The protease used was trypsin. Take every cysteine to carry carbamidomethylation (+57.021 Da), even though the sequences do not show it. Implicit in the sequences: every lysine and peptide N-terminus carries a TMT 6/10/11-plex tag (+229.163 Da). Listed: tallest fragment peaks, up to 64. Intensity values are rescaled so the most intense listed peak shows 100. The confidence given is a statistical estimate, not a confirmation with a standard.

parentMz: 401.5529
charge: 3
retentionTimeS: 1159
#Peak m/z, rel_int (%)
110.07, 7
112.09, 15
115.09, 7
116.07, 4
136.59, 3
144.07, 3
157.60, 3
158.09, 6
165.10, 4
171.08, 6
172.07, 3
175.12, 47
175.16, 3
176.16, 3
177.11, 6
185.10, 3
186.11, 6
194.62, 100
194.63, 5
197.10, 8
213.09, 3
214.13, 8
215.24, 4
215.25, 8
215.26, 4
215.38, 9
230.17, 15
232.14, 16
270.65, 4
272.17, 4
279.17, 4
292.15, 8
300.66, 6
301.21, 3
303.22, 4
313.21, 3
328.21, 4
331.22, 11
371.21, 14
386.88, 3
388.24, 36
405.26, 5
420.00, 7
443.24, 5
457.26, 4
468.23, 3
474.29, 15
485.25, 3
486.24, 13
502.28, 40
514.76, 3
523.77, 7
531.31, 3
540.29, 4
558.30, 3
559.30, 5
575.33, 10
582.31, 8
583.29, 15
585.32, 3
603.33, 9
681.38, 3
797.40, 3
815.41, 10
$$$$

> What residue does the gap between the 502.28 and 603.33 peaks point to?
The interval measures 101.05 and matches threonine (T), residue mass 101.05.

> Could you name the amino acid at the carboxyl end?
R, that is, arginine.

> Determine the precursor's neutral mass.
Applying (m/z − 1.00728) × 3 yields 1201.637 Da.

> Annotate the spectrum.
175.12 [y1 +R]; 194.62 [y3 2+ +GR]; 300.66 [y5 2+ +PD]; 331.22 [b1 +T]; 388.24 [b2 +G]; 502.28 [b3 +N]; 603.33 [b4 +T]; 815.41 [b6 +PD]; 158.09 [y1-NH3]; 313.21 [y2-H2O]; 157.60 [y2-NH3 2+]; 371.21 [y3-NH3]; 186.11 [y3-NH3 2+]; 486.24 [y4-NH3]; 582.31 [y5-H2O]; 583.29 [y5-NH3]; 292.15 [y5-NH3 2+]; 485.25 [b3-NH3]; 585.32 [b4-H2O]; 797.40 [b6-H2O]; 303.22 [a1]; 474.29 [a3]; 575.33 [a4]; 172.07 [internal-GN]; 213.09 [internal-PD]; 214.13 [internal-GR]; 112.09 [R-NH3 immonium]; 230.17 [whole tag]

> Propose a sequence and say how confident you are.
TGNTPDGRR (0.99)

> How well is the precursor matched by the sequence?
Error +0.2 ppm vs. calculated m/z 401.5528.

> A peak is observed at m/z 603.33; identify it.
Peak at m/z 603.33, assigned b4: the first 4 residues (TGNT), charge 1+.

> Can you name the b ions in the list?
b1, b2, b3, b4 and b6.

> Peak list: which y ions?
y1, y3 and y5.